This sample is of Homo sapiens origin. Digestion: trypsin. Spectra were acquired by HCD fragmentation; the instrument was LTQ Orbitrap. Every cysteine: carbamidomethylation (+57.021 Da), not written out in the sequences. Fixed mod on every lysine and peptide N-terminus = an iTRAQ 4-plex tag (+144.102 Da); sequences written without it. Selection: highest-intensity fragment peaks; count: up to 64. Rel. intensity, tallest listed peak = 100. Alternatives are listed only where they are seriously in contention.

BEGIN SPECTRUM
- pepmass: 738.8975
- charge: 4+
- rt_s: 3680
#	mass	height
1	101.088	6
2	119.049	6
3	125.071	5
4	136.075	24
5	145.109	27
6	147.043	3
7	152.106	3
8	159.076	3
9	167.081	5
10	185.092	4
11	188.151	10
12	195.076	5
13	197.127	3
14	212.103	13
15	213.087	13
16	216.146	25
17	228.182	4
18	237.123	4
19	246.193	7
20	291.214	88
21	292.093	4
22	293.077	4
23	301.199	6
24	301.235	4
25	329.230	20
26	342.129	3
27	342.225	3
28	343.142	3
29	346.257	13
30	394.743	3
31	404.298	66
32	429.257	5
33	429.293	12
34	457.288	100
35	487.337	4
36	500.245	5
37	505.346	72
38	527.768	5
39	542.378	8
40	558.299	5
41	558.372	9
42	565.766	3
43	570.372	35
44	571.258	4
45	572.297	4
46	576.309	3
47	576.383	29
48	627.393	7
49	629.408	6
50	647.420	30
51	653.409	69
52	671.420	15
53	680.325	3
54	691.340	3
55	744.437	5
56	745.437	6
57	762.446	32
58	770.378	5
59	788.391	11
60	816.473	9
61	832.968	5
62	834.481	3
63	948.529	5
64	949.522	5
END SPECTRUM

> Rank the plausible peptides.
AIQLTYNPDESSKPNMIDAATLK
Match confidence: 99%

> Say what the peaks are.
ion	m/z
y1 +K	291.21
y2 +L	404.30
y3 +T	505.35
y4 +A	576.38
y5 +A	647.42
y6 +D	762.45
y11++	745.44
b1 +A	216.15
b2 +I	329.23
b3 +Q	457.29
b4 +L	570.37
b5 +T	671.42
b6 +Y	834.48
b7 +N	948.53
y3-H2O	487.34
y4-H2O	558.37
y5-H2O	629.41
y6-H2O	744.44
b5-H2O	653.41
b6-H2O	816.47
a1	188.15
a2	301.24
a3	429.29
a4	542.38
internal PD-CO	185.09
internal NP	212.10
internal PD	213.09
internal PDE	342.13
internal PNM	343.14
internal PNMID	571.26
internal ESSK	576.31
internal PDESSK	788.39
immonium Y	136.08
whole tag	145.11

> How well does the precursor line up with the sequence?
The calculated m/z comes out at 738.8983, for an error of -1.0 ppm.

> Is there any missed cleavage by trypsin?
No missed cleavages.

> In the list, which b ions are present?
b1, b2, b3, b4, b5, b6 and b7.

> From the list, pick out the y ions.
y1, y2, y3, y4, y5, y6 and y11.